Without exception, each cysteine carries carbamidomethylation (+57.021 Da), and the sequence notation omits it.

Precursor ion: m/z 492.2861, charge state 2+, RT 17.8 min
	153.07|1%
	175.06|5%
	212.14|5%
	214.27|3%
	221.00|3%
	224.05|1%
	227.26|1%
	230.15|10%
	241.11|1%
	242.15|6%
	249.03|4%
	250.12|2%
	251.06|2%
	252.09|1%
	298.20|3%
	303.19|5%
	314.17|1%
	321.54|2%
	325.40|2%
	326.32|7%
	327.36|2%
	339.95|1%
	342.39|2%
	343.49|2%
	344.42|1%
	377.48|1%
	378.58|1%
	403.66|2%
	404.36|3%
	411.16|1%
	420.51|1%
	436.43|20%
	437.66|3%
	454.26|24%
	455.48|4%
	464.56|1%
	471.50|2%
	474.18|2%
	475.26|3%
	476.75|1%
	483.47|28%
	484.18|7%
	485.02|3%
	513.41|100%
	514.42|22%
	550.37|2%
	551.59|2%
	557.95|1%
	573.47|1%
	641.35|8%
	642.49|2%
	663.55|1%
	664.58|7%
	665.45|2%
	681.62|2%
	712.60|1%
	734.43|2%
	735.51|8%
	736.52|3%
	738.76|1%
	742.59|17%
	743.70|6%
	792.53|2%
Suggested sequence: QLTQPLQR
Conf.: 98%
Monoisotopic mass: 982.5560 Da | Explained intensity: 62% | Backbone bonds with an ion: 5 of 7 | From protein: Fe/B12 periplasmic-binding domain-containing protein (SLIV_23775, A0ABM5R5R1) | Protein positions: 175-182 | Protein's organism: Streptomyces lividans | Precursor neutral mass: 982.558 Da | Stretches of unproven order: Q1-L2, P5-L6
Matched peaks: 513.41 (y4) | 483.47 (prec-H2O++) | 454.26 (b4-NH3) | 514.42 (y4 isotope) | 742.59 (y6) | 641.35 (y5) | 326.32 (b3-NH3) | 743.70 (y6 isotope) | 242.15 (b2) | 175.06 (y1) | 303.19 (y2) | 214.27 (a2) | 642.49 (y5 isotope)

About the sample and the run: organism=Streptomyces lividans TK24. Proteins were digested with trypsin. Fragmented using CID. The fragment scans are low resolution (about ±0.5 m/z).